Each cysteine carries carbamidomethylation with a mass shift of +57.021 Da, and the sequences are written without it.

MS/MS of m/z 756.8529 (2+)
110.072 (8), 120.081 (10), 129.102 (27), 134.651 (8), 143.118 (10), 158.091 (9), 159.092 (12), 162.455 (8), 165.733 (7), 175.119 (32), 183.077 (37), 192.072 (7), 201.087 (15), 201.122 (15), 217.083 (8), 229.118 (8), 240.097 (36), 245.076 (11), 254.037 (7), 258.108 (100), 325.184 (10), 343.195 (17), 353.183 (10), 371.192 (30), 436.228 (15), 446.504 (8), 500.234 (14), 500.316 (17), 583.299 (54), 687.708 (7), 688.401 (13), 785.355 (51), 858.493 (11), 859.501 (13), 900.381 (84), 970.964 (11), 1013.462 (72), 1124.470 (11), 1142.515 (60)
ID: (ac)-TGGLEIDSDFGGFR
Est. probability: 85%
Not ruled out: nothing close
PTMs: acetylation on the N-terminus; Cleavages seen: 9 of 13; Protein's organism: Homo sapiens; Measured neutral mass: 1511.691 Da; Residues whose order the peaks leave open: T1-G2, S8-D9, G11-F13
Assigned peaks:
* 120.08 = imm(F)
* 158.09 = y1-NH3
* 175.12 = y1
* 183.08 = b2-H2O
* 201.09 = b2
* 201.12 = int ID-CO
* 229.12 = int ID
* 240.10 = b3-H2O
* 258.11 = b3
* 343.20 = a4
* 353.18 = b4-H2O
* 371.19 = b4
* 436.23 = y4
* 500.23 = b5
* 583.30 = y5
* 785.36 = y7
* 900.38 = y8
* 1013.46 = y9
* 1142.52 = y10

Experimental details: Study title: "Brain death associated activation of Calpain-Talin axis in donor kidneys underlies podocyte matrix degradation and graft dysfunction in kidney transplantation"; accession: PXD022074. Origin (species): Homo sapiens. Sample details: run type: fraction series; material: kidney cortex biopsy, pooled; fraction: gel slice 11. Protein digestion was performed with trypsin. The measurements were made on Q Exactive HF.